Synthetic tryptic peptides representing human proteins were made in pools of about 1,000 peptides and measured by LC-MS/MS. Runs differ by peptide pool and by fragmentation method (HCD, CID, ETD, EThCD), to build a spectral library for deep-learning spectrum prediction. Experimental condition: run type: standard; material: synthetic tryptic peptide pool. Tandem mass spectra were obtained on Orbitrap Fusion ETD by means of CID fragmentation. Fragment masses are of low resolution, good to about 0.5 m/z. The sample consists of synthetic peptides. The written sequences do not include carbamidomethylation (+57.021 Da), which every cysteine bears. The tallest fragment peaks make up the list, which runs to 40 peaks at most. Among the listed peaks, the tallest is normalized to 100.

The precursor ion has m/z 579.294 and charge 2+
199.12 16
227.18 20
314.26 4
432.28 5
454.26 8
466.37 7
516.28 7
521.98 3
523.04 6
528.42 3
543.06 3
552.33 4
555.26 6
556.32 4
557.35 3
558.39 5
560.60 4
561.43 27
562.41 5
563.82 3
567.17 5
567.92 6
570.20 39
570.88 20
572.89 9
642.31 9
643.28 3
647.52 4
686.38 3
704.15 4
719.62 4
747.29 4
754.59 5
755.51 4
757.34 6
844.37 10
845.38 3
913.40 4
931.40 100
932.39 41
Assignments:
mz,ion
199.12,a2
227.18,b2
314.26,b3
454.26,y4
466.37,y9^2
516.28,b5
555.26,y5
570.20,precursor-18^2
642.31,y6
643.28,y6 isotope
686.38,b7-18
757.34,y7
844.37,y8
845.38,y8 isotope
913.40,y9-18
931.40,y9
932.39,y9 isotope
Peptide call: IISSDSTGQLH [confident, 99%]
Share of listed intensity explained: 67%
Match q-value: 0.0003